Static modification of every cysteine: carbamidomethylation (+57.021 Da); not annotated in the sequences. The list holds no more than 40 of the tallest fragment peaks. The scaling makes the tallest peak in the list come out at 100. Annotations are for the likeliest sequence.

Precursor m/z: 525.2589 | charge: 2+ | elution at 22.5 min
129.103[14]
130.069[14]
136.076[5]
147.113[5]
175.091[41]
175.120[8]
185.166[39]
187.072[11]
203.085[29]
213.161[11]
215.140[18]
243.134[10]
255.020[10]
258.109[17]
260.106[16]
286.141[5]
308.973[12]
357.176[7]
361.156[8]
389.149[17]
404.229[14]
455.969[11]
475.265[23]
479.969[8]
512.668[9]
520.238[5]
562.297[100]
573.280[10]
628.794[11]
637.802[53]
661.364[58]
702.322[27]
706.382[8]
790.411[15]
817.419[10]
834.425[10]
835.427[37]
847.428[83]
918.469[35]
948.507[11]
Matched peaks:
y1	175.120
y4	404.229
y5	475.265
y6	562.297
y7	661.364
y8	790.411
y9	847.428
y10	918.469
b2	203.085
b3	260.106
b4	389.149
a2	175.091
a4	361.156
int. GE	187.072
int. AGE	258.109
int. GEV	286.141
int. AGEV	357.176
Candidate: MAGEVSAATGR (very strong)
Modifications: none; Precursor error: +5.8 ppm; Intensity explained: 58%; Backbone bonds with an ion: 8 of 10; From protein: Cytochrome P450 7B1 (CYP7B1, O75881); Protein's organism: Homo sapiens; Neutral mass: 1048.503 Da; Stretches of unproven order: A8-G10

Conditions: Taxon: Homo sapiens. Proteins were proteolysed with trypsin. Peptides were fragmented with HCD.